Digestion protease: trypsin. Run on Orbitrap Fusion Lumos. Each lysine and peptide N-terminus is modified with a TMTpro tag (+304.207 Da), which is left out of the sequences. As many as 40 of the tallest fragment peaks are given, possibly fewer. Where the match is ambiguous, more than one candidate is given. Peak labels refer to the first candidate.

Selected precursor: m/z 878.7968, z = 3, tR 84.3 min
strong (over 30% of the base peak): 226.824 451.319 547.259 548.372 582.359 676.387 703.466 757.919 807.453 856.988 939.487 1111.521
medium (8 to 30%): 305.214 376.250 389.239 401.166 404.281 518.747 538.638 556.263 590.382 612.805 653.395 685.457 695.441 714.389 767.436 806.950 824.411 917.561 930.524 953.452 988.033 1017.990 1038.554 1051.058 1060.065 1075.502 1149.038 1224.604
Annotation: 305.214 intact tag; 376.250 b1; 451.319 y1; 548.372 y2; 695.441 y3; 824.411 b4; 953.452 b5; 1111.521 b7; 1224.604 b8
Matches: {"ATW(+31.99)EETGLVELGSETFPK": "40%"}